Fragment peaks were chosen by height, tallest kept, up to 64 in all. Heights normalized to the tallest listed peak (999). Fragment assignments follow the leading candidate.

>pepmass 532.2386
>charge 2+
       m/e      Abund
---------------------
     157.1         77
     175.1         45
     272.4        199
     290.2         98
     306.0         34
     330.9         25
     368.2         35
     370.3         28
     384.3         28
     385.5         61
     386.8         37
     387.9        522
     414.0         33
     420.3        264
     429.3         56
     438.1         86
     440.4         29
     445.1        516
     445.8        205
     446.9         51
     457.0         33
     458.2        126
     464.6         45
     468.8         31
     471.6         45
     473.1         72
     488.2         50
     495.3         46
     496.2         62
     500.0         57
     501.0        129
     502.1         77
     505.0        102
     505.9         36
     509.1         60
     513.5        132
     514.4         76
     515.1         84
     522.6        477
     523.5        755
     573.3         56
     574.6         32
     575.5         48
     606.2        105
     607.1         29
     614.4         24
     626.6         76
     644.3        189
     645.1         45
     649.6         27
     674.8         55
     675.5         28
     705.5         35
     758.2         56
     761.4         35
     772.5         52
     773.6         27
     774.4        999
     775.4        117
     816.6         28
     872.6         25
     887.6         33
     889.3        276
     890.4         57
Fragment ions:
420.3 → y3+
606.2 → y4+
774.4 → y6+
387.9 → y6++
445.1 → y7++
290.2 → b3+
458.2 → b5+
644.3 → b6+
272.4 → b3-H2O+
440.4 → b5-H2O+
889.3 → b8+ or y7+
523.5 → precursor-H2O++
607.1 → y4+ isotope
645.1 → b6+ isotope
775.4 → y6+ isotope
ID: SSDPAWNMR, 99%
Formula: C44H66N14O15S | Bond coverage: 4 of 8 | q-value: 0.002 | Protein match: Uncharacterized protein (M408DRAFT_66421, A0A0C2WX76) | Organism: Serendipita vermifera | Observed mass: 1062.463 Da | Order not fixed by the main ion series: P4-A5, N7-R9

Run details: Origin (species): Serendipita vermifera MAFF 305830. Sample details: method: 2D LC-MS/MS, LTQ Orbitrap. Digestion enzyme: trypsin. MS2 resolution: low (0.5 m/z tolerance).